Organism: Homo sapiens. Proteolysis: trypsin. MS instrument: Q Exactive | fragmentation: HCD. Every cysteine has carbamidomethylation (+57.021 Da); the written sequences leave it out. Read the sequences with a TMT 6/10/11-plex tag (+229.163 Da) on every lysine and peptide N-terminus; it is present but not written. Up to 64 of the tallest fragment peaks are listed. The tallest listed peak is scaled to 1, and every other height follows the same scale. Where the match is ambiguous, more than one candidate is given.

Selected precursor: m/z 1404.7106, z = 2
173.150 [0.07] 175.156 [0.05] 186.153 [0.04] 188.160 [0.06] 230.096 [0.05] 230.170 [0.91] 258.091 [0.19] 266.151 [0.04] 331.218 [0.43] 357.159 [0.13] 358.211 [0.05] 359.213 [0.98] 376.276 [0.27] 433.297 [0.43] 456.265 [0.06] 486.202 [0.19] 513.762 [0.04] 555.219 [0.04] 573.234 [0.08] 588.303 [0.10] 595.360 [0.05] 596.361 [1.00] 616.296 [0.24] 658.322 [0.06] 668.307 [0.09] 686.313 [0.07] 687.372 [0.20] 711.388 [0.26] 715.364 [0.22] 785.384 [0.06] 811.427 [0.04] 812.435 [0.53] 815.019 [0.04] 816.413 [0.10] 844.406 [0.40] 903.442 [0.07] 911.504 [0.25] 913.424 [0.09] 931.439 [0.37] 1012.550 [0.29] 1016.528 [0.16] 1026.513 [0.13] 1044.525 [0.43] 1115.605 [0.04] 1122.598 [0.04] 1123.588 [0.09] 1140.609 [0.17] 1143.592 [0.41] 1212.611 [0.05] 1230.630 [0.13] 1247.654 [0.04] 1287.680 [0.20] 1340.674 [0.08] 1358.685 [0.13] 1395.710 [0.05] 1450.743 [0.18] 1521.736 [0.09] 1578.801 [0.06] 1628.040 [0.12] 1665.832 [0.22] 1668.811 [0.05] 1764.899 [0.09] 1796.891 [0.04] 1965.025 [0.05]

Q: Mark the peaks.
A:
376.276 y1
433.297 y2
596.361 y3
711.388 y4
812.435 y5
911.504 y6
1012.550 y7
1140.609 y8
1287.680 y9
1450.743 y10
1578.801 y11
1665.832 y12
1764.899 y13
1965.025 y15
359.213 b1
456.265 b2
616.296 b3
715.364 b4
844.406 b5
931.439 b6
1044.525 b7
1143.592 b8
1230.630 b9
1358.685 b10
1521.736 b11
1668.811 b12
1122.598 y8-H2O
1123.588 y8-NH3
913.424 b6-H2O
1026.513 b7-H2O
1212.611 b9-H2O
1340.674 b10-H2O
331.218 a1
588.303 a3
687.372 a4
816.413 a5
903.442 a6
1016.528 a7
1395.710 prec-H2O++
230.096 int(PC-CO)
258.091 int(PC)
357.159 int(PCV)
486.202 int(PCVE)
573.234 int(PCVES)
686.313 int(PCVESL)
230.170 intact tag

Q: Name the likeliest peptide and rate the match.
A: EPCVESLVSQYFQTVTDYGK - very strong, 99%

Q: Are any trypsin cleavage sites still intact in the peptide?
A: No missed cleavages.

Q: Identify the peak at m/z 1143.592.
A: What appears at m/z 1143.592 is b8, namely the first 8 residues (EPCVESLV), charge 1+.

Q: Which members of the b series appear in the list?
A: b1, b2, b3, b4, b5, b6, b7, b8, b9, b10, b11 and b12.

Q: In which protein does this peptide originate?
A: Apolipoprotein A-II (APOA2, P02652), residues 27 to 46.